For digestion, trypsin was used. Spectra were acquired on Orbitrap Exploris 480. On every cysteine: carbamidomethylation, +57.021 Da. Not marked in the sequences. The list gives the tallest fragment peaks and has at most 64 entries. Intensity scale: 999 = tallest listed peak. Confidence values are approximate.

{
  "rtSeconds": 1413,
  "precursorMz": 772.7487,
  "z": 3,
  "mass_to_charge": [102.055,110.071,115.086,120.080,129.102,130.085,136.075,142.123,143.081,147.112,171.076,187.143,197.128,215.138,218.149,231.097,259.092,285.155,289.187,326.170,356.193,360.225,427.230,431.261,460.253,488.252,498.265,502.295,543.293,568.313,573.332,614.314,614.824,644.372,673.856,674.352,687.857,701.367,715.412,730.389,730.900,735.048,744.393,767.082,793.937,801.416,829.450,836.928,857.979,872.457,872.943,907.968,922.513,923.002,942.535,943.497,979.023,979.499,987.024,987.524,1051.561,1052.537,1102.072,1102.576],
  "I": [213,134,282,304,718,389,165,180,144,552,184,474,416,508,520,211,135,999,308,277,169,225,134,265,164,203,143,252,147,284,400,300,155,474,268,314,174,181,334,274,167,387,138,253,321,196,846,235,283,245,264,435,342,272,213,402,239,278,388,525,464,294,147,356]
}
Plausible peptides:
#1 LTEEEKNRLNFLNAAAAAAAAK (99%)
PTMs: none | Chemical formula: C100H166N30O33 | Calculated mass: 2315.2234 Da | Observed mass: 2315.224 Da
Labelled peaks: 102.055 is Imm-E, 115.086 is AA-CO internal, 120.080 is Imm-F, 129.102 is y1-H2O, 130.085 is y1-NH3, 143.081 is AA internal, 147.112 is y1, 187.143 is a2, 197.128 is b2-H2O, 215.138 is b2, 218.149 is y2, 231.097 is TE internal, 259.092 is EE internal, 285.155 is AAAA internal, 289.187 is y3, 326.170 is b3-H2O, 360.225 is y4, 431.261 is y5, 502.295 is y6, 573.332 is y7, 614.314 is b10^2, 644.372 is y8, 687.857 is b11^2, 701.367 is y20^3, 715.412 is y9, 735.048 is y21^3, 744.393 is b12^2, 767.082 is parent-NH3^3, 793.937 is y16^2, 801.416 is b13^2, 829.450 is y10, 836.928 is b14^2, 857.979 is y17^2, 872.457 is b15^2, 907.968 is b16^2, 922.513 is y18^2, 942.535 is y11, 943.497 is b17^2, 979.023 is b18^2, 987.024 is y19^2, 987.524 is y19^2 13C, 1051.561 is y20^2, 1102.072 is y21^2, 1102.576 is y21^2 13C